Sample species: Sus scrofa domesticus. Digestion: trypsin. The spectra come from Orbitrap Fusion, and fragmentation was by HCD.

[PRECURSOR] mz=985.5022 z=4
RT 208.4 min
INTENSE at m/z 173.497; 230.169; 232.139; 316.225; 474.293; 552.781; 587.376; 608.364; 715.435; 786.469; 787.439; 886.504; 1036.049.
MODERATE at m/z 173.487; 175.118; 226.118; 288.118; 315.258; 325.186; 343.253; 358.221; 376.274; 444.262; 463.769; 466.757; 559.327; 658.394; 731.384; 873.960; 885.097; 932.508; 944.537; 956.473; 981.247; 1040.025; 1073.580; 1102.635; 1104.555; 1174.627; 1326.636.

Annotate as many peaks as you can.
175.118 -> y1; 230.169 -> intact tag; 232.139 -> y2; 288.118 -> internal-TGE; 315.258 -> a1; 343.253 -> b1; 466.757 -> y6 2+; 474.293 -> b2; 552.781 -> y8 2+; 587.376 -> b3; 715.435 -> b4; 731.384 -> y15 3+; 786.469 -> b5; 932.508 -> y6; 944.537 -> b7; 981.247 -> parent-NH3 4+; 1040.025 -> y14 2+; 1073.580 -> b8; 1104.555 -> y8; 1174.627 -> b9; 1326.636 -> y19 2+

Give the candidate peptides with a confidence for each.
#1 [TMT6plex]-IMLQATGETITEDDIEELMK[TMT6plex]DGDK[TMT6plex]NNDGR, probability 99%

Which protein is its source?
Troponin C, slow skeletal and cardiac muscles (TNNC1, P63317), residues 119 to 147.

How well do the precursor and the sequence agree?
-1.5 ppm, based on a calculated m/z of 985.5037.

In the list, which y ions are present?
y1, y2, y6, y8, y14, y15 and y19.